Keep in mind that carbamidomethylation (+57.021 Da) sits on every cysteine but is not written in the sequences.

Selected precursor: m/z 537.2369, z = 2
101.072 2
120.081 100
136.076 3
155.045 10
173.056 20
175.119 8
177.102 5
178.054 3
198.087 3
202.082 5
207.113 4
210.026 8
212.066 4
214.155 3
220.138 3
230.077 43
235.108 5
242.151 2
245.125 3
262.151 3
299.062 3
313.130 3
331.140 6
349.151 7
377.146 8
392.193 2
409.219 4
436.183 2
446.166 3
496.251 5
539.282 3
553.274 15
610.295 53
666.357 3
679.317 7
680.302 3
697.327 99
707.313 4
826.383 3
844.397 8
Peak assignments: 120.081 is F immonium, 136.076 is Y immonium, 175.119 is y1, 202.082 is a2, 207.113 is internal-FS-CO, 212.066 is b2-H2O, 230.077 is b2, 235.108 is internal-FS, 349.151 is a3, 377.146 is b3, 392.193 is y3-NH3, 409.219 is y3, 436.183 is internal-FSNS, 446.166 is b4-H2O, 496.251 is y4, 610.295 is y5, 679.317 is y6-H2O, 680.302 is y6-NH3, 697.327 is y6, 826.383 is y7-H2O, 844.397 is y7
Interpretation: NDFSNSAYR (moderate, 75%); or another sequence or form (very weak, 25%)
Measured neutral mass: 1072.459 Da

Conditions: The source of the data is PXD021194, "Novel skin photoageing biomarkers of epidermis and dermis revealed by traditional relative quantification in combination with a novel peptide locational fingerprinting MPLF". Source organism: Homo sapiens. Sample conditions: material: skin epidermis. The digest was prepared with trypsin. Instrument used: Q Exactive. Fragmentation used: HCD.